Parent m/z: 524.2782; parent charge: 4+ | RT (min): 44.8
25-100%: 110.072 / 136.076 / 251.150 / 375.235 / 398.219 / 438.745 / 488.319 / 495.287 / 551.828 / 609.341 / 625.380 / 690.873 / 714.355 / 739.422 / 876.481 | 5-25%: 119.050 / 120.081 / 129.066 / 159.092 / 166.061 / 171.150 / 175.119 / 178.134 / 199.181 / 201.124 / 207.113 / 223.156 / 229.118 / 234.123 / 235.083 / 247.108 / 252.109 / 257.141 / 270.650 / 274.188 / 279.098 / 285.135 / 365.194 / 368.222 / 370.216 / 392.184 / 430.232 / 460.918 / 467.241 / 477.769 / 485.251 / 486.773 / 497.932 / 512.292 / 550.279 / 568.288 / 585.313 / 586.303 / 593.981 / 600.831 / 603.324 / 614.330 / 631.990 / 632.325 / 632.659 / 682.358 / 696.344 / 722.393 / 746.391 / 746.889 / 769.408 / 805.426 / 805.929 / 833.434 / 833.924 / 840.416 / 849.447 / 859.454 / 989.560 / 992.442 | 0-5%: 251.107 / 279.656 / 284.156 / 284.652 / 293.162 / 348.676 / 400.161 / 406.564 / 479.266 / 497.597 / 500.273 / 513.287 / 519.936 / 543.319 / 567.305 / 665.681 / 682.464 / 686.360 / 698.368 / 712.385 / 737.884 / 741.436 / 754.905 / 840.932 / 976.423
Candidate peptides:
1. LHFSTQYDLLHNHLTVR - confident
Modified residues: none
Elemental formula: C95H144N28O26
Monoisotopic mass: 2093.0807 Da
Mass error: +1.4 ppm
Intensity explained: 80%
Order taken from the database: L1-H2
Annotated peaks: {"251.150": "b2", "136.076": "immonium Y", "609.341": "y10 2+", "690.873": "y11 2+", "438.745": "y7 2+", "739.422": "y6", "110.072": "immonium H", "551.828": "y9 2+", "495.287": "y8 2+", "876.481": "y7", "375.235": "y3", "398.219": "b3", "625.380": "y5", "714.355": "b6", "488.319": "y4", "568.288": "b5-H2O", "120.081": "immonium F", "234.123": "b4-H2O 2+", "175.119": "y1", "223.156": "a2", "746.889": "y12-NH3 2+ isotope", "201.124": "int TV", "252.109": "int HN", "746.391": "y12-NH3 2+", "485.251": "b4", "279.098": "int YD", "696.344": "b6-H2O", "430.232": "y7-NH3 2+", "586.303": "b5", "229.118": "int DL", "467.241": "b4-H2O", "392.184": "int YDL", "989.560": "y8", "285.135": "int HF", "600.831": "y10-NH3 2+", "274.188": "y2", "370.216": "y6 2+", "460.918": "y11 3+", "992.442": "b8", "805.929": "y13 2+ isotope", "257.141": "int HF-CO", "682.358": "y11-NH3 2+", "722.393": "y6-NH3", "859.454": "y7-NH3", "805.426": "y13 2+", "486.773": "y8-NH3 2+", "365.194": "int LHN", "368.222": "y9 3+", "406.564": "y10 3+", "686.360": "a6", "754.905": "y12 2+", "348.676": "b6-H2O 2+", "543.319": "y9-NH3 2+"}

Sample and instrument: Sample source (organism): Homo sapiens. Fragmentation type: HCD.